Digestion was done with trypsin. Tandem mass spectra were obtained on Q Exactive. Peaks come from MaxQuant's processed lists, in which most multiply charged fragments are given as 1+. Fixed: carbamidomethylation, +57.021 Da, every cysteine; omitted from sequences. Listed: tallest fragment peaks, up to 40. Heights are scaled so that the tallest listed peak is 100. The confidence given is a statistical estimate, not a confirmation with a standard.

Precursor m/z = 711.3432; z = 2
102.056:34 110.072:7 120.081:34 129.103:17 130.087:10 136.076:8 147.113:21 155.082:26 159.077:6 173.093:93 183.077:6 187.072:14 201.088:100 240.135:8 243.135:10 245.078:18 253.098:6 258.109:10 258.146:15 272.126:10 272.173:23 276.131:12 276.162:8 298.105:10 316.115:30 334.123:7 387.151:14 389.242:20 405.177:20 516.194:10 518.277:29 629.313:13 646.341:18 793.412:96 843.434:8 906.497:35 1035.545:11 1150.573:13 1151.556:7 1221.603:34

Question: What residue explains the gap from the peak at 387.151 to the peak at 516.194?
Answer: The step is 129.043; glutamate (E) has residue mass 129.043 and matches it.

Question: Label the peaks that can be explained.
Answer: y1 +K = 147.113 | y3 +LE = 389.242 | y4 +E = 518.277 | y5 +Q = 646.341 | y6 +F = 793.412 | y7 +I = 906.497 | y8 +E = 1035.545 | y9 +D = 1150.573 | y10 +A = 1221.603 | b2 +AE = 201.088 | b3 +A = 272.126 | b4 +D = 387.151 | b5 +E = 516.194 | y1-H2O = 129.103 | y1-NH3 = 130.087 | y2-H2O = 258.146 | y5-NH3 = 629.313 | b2-H2O = 183.077 | a2 = 173.093 | internal AD-CO = 159.077 | internal AD = 187.072 | internal EI = 243.135 | internal DE = 245.078 | internal QE = 258.109 | internal EAD-H2O = 298.105 | internal EAD = 316.115 | internal FQE = 405.177 | immonium E = 102.056 | immonium F = 120.081

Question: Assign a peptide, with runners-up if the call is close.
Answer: {"AEADEIFQELEK": "99%"}

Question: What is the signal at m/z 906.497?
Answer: The signal at m/z 906.497 corresponds to y7, namely the last 7 residues (IFQELEK), charge 1+.

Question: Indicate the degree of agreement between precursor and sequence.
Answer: That is an error of -0.2 ppm, since the calculated m/z is 711.3434.

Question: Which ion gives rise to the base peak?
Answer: That peak, m/z 201.088, is b2: the first 2 residues (AE), charge 1+.